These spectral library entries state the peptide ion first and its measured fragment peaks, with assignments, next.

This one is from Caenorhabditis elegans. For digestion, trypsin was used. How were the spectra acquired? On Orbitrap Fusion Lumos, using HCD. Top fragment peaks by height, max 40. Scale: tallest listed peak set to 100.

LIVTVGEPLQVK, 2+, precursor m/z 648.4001
Peak: 129.103 / 4 [y1-H2O]
Peak: 147.114 / 4 [y1]
Peak: 173.129 / 10 [int(VT-CO)]
Peak: 183.114 / 7 [int(VT-H2O)]
Peak: 199.181 / 77 [a2]
Peak: 201.124 / 16 [int(VT)]
Peak: 213.161 / 5 [int(IV)]
Peak: 227.177 / 78 [b2]
Peak: 246.182 / 5 [y2]
Peak: 282.183 / 9
Peak: 296.199 / 12
Peak: 326.246 / 10 [b3]
Peak: 339.205 / 20 [int(PLQ)]
Peak: 356.231 / 5 [y3-H2O]
Peak: 357.216 / 9 [y6(2+)]
Peak: 374.243 / 8 [y3]
Peak: 395.268 / 5
Peak: 409.284 / 27 [b4-H2O]
Peak: 413.280 / 3 [int(IVTV)]
Peak: 427.294 / 10 [b4]
Peak: 438.274 / 9 [int(PLQV)]
Peak: 485.314 / 4
Peak: 508.353 / 6 [b5-H2O]
Peak: 525.273 / 7
Peak: 526.815 / 3
Peak: 566.369 / 4
Peak: 584.380 / 71 [y5]
Peak: 624.337 / 9
Peak: 679.375 / 3
Peak: 695.413 / 6 [y6-H2O]
Peak: 707.380 / 4
Peak: 713.421 / 7 [y6]
Peak: 770.445 / 100 [y7]
Peak: 770.607 / 4
Peak: 806.451 / 4
Peak: 824.452 / 4
Peak: 869.513 / 49 [y8]
Peak: 970.561 / 74 [y9]
Peak: 1020.543 / 4
Peak: 1069.628 / 68 [y10]
Certainty: 99%

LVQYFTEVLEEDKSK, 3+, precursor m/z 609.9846
Peak: 120.081 / 11 [F immonium]
Peak: 129.102 / 12 [y1-H2O]
Peak: 136.076 / 10 [Y immonium]
Peak: 147.114 / 10 [y1]
Peak: 173.129 / 49
Peak: 178.247 / 13
Peak: 185.166 / 37 [a2]
Peak: 201.125 / 12
Peak: 213.160 / 11 [b2]
Peak: 239.096 / 24
Peak: 244.167 / 15
Peak: 258.146 / 11
Peak: 264.135 / 10
Peak: 299.064 / 18
Peak: 355.072 / 100
Peak: 373.084 / 15
Peak: 418.999 / 11
Peak: 589.304 / 9 [y10(2+)]
Peak: 589.803 / 9 [y10(2+) iso1]
Peak: 600.854 / 16
Peak: 606.312 / 10 [y5]
Peak: 616.370 / 15
Peak: 735.355 / 18 [y6]
Peak: 737.385 / 17
Peak: 744.372 / 9 [y12(2+)]
Peak: 763.437 / 23
Peak: 768.431 / 12
Peak: 799.893 / 26 [y13-NH3(2+)]
Peak: 815.430 / 13
Peak: 848.440 / 23 [y7]
Peak: 867.497 / 16
Peak: 877.526 / 8
Peak: 947.509 / 14 [y8]
Peak: 980.577 / 10
Peak: 989.608 / 9
Peak: 1076.543 / 9 [y9]
Peak: 1109.623 / 12
Peak: 1177.595 / 18 [y10]
Peak: 1324.671 / 9 [y11]
Peak: 1325.664 / 11 [y11 iso1]
Certainty: 99%